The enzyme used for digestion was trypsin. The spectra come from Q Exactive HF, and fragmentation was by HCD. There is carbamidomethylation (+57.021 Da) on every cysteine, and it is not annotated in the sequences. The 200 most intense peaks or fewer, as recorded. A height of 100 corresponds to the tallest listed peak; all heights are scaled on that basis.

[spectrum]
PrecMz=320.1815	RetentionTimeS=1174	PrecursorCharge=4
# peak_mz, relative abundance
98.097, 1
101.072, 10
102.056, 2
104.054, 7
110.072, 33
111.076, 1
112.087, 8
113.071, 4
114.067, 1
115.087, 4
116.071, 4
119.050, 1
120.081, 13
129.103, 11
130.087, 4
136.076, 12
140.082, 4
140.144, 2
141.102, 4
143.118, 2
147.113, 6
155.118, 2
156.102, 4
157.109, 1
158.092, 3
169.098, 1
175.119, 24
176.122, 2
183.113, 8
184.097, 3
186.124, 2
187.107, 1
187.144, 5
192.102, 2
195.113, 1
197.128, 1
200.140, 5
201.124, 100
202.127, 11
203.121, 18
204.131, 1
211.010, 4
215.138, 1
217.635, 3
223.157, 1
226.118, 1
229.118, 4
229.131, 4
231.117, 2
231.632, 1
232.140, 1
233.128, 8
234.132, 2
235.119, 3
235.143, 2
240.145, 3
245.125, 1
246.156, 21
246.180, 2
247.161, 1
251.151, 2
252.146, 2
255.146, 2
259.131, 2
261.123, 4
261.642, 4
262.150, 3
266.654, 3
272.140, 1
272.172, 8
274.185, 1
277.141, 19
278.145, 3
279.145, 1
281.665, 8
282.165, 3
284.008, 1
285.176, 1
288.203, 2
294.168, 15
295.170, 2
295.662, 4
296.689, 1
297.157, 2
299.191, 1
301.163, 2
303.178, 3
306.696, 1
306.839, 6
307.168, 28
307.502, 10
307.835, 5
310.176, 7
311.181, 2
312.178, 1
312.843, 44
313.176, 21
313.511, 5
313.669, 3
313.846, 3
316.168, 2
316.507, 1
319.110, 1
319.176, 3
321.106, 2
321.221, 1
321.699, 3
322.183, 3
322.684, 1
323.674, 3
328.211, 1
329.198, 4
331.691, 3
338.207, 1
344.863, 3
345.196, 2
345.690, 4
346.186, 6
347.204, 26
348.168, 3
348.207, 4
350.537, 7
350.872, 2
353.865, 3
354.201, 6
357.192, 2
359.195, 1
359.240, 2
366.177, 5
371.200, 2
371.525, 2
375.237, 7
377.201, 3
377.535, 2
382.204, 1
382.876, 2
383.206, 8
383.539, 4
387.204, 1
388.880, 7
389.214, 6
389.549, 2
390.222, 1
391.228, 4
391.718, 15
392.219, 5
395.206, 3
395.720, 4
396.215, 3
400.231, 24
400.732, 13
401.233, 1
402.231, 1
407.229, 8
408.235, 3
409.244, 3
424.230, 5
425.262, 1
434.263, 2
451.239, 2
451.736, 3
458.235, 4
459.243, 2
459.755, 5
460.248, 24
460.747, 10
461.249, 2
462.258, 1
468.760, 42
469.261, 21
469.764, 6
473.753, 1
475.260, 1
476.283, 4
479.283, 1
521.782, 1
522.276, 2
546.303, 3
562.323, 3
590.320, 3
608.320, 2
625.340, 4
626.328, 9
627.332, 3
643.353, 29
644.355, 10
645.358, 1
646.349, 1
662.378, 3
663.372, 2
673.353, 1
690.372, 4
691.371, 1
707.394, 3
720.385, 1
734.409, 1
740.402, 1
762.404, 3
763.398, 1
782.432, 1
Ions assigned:
101.072	Q immonium
110.072	H immonium
111.076	H immonium isotope
112.087	R-17 immonium
141.102	internal PA-28
157.109	y1-18
158.092	y1-17
169.098	internal PA
175.119	y1
176.122	y1 isotope
201.124	a2
202.127	a2 isotope
223.157	internal IH-28
229.118	b2
229.131	y2-17
246.156	y2
247.161	y2 isotope
251.151	internal IH
294.168	internal HR
295.170	internal HR isotope
297.157	internal PAQ
312.843	y8^3
313.176	y8^3 isotope
313.511	y8^3 2nd isotope
313.669	y6-17^2
313.846	y8^3 3rd isotope
322.183	y6^2
322.684	y6^2 isotope
347.204	y3
348.207	y3 isotope
350.537	y9^3
350.872	y9^3 isotope
366.177	internal DIH
388.880	y10^3
389.214	y10^3 isotope
389.549	y10^3 2nd isotope
391.228	y7-18^2
391.718	y7-17^2
392.219	y7-17^2 isotope
400.231	y7^2
400.732	y7^2 isotope
401.233	y7^2 2nd isotope
402.231	b7^2
458.235	y4-17
459.755	y8-18^2
460.248	y8-17^2
460.747	y8-17^2 isotope
461.249	y8-17^2 2nd isotope
462.258	internal HRPA
468.760	y8^2
469.261	y8^2 isotope
469.764	y8^2 2nd isotope
475.260	y4
522.276	internal DIHR
546.303	y5
625.340	y6-18
626.328	y6-17
627.332	y6-17 isotope
643.353	y6
644.355	y6 isotope
645.358	y6 2nd isotope
782.432	y7-17
Potential peptides:
* IDIHRPAQTAR (0.99)
Modified residues: none; Explained intensity: 57%; Cleavages seen: 10 of 10; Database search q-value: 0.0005; Residues the ladder does not order: none